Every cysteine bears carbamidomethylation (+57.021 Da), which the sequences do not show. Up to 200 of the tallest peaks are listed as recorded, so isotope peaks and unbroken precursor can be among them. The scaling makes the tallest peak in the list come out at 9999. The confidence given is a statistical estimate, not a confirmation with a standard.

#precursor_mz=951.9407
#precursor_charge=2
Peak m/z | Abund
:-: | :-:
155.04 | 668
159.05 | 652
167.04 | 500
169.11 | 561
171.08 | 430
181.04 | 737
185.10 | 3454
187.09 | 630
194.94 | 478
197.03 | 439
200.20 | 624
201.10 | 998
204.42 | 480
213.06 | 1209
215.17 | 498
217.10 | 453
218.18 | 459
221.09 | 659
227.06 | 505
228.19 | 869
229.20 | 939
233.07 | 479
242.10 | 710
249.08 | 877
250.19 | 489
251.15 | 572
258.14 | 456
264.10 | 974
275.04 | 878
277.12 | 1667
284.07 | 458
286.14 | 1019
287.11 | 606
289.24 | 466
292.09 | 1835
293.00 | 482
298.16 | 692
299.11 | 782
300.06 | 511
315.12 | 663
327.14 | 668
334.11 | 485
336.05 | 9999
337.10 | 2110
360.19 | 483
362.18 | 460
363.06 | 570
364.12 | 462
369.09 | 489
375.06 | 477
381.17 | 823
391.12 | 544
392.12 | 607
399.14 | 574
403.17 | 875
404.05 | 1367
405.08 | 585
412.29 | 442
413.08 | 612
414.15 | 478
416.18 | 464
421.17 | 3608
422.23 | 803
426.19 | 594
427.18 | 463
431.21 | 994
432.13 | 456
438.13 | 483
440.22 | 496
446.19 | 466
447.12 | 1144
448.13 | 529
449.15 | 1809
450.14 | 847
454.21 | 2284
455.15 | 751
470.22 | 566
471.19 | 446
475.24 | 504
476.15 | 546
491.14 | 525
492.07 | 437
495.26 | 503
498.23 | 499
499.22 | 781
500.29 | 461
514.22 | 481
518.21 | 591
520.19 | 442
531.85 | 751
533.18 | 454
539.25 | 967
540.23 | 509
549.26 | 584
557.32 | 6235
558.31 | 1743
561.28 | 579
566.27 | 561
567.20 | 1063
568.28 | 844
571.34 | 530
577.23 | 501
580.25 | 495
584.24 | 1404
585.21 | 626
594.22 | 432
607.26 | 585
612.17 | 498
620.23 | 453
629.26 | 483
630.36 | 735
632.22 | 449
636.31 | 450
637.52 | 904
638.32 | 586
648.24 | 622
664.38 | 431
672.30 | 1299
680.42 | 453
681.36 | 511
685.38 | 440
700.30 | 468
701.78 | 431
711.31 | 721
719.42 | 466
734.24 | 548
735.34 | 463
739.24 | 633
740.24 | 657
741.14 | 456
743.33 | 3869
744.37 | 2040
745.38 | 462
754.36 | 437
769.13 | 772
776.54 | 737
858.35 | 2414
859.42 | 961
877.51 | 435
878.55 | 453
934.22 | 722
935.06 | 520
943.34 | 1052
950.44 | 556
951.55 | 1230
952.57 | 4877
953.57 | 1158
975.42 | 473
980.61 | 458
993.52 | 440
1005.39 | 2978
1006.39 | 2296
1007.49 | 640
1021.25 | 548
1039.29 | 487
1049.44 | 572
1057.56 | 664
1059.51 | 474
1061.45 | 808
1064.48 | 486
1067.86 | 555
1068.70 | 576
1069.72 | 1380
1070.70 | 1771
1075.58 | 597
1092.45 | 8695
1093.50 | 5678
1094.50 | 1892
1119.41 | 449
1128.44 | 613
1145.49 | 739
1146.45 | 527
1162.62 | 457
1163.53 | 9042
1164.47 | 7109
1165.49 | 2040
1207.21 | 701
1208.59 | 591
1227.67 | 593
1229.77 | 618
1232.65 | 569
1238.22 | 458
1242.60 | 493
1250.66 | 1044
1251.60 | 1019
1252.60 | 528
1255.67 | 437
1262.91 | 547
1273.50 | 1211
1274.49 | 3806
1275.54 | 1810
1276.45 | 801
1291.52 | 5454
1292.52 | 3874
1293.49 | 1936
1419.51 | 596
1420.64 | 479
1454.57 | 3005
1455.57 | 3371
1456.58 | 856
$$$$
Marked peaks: 185.10: y1 +R[Label:13C(6)15N(4)]; 298.16: y2 +L; 399.14: y3 +T; 470.22: y4 +A; 557.32: y5 +S; 672.30: y6 +D; 743.33: y7 +A; 858.35: y8 +D; 1005.39: y9 +F; 1092.45: y10 +S; 1163.53: y11 +A; 1291.52: y12 +Q; 1454.57: y13 +Y; 221.09: b2 +YG; 336.05: b3 +D; 449.15: b4 +L; 612.17: b5 +Y; 740.24: b6 +Q; 167.04: y1-H2O; 381.17: y3-H2O; 539.25: y5-H2O; 1145.49: y11-H2O; 1273.50: y12-H2O; 1274.49: y12-NH3; 431.21: b4-H2O; 594.22: b5-H2O; 421.17: a4; 584.24: a5; 558.31: y5 M+1; 744.37: y7 M+1; 859.42: y8 M+1; 1006.39: y9 M+1; 1093.50: y10 M+1; 1164.47: y11 M+1; 1275.54: y12-NH3 M+1; 1292.52: y12 M+1; 1455.57: y13 M+1
Assignment: YGDLYQASFDADSATLR[Label:13C(6)15N(4)] (0.99)
Backbone bonds with an ion: 15 of 16; Source protein: Integrator complex subunit 7 (INTS7, Q9NVH2); Location: 685-701; Species: Homo sapiens; Measured neutral mass: 1901.867 Da

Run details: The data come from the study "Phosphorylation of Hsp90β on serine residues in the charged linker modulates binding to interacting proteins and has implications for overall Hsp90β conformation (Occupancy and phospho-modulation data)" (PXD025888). Species sampled: Homo sapiens. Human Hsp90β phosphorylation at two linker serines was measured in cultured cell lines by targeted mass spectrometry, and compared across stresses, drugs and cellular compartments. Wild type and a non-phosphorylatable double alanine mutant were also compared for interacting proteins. Data acquired on Orbitrap Fusion. Low-resolution MS/MS; allow 0.5 m/z on fragment masses.